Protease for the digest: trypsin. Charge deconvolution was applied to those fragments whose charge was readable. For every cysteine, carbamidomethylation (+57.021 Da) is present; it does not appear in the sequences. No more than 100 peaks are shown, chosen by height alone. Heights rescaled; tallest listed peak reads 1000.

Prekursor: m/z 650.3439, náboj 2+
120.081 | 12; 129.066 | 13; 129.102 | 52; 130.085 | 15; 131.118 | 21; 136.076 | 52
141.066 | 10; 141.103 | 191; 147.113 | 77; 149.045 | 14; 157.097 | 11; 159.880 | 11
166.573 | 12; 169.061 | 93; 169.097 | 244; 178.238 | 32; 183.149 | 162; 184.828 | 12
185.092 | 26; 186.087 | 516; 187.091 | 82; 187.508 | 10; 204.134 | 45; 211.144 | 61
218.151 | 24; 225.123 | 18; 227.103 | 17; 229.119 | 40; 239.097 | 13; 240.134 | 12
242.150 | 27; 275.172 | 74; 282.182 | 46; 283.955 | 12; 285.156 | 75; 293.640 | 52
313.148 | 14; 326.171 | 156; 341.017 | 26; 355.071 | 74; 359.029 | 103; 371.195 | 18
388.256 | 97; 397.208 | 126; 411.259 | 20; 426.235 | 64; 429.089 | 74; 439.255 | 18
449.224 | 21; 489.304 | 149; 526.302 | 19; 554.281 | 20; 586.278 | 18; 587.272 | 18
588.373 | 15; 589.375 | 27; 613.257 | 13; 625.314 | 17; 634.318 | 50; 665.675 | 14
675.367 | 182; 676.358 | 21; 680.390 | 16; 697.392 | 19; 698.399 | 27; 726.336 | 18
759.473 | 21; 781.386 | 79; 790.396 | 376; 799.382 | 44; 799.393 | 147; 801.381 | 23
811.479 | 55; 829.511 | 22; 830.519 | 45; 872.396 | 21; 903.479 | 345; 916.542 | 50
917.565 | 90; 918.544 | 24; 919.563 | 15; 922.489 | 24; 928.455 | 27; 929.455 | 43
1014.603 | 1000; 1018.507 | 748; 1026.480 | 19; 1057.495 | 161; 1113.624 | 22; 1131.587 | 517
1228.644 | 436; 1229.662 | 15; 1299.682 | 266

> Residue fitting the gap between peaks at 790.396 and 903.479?
Gap 113.083: leucine or isoleucine (L/I), residue mass 113.084.

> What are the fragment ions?
y1 147.113, y2 218.151, y3 275.172, y4 388.256, y5 489.304, y7 675.367, y8 790.396, y9 903.479, y10 1018.507, y11 1131.587, y12 1228.644, b2 169.097, b3 282.182, b4 397.208, b6 625.314, y1-H2O 129.102, y1-NH3 130.085, a2 141.103, prec 1299.682, int GA 129.066, int PL-CO 183.149, int PL 211.144, int LD 229.119, int LGA 242.150, int PLD 326.171, int PLDL 439.255, int PLDLD 554.281

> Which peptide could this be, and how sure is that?
#1 APLDLDGETLGAK - 99%

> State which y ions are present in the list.
y1, y2, y3, y4, y5, y7, y8, y9, y10, y11 and y12.

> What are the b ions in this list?
b2, b3, b4 and b6.

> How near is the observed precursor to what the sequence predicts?
The error is +1.1 ppm relative to the theoretical m/z of 650.3432.

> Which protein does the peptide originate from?
Uncharacterized protein LOC113503217 isoform X2 (LOC113503217, A0A7E5WJN7, Trichoplusia ni), residues 2 to 14.